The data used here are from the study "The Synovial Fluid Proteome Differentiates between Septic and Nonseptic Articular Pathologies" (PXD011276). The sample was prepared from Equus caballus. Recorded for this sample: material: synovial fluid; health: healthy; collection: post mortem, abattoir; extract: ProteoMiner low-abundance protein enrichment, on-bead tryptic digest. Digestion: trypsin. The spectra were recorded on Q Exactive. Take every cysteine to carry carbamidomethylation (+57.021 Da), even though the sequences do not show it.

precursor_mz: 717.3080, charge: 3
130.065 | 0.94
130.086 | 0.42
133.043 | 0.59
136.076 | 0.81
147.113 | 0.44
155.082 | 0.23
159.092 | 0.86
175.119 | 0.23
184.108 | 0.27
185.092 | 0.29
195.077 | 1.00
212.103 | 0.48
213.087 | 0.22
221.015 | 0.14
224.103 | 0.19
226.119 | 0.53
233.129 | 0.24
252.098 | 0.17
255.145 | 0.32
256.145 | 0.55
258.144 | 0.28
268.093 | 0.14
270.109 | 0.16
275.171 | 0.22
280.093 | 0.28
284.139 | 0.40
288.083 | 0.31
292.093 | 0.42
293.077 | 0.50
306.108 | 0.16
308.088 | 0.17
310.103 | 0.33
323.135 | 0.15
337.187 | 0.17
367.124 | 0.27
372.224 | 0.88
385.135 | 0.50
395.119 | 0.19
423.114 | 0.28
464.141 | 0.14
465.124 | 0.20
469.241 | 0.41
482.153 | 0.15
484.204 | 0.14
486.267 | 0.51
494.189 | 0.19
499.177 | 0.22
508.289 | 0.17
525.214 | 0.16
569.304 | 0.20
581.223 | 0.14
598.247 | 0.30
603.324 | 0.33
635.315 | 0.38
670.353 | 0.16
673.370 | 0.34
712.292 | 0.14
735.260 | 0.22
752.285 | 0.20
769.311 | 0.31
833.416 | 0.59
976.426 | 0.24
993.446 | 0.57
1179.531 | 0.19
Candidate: none found
Observed mass: 2148.902 Da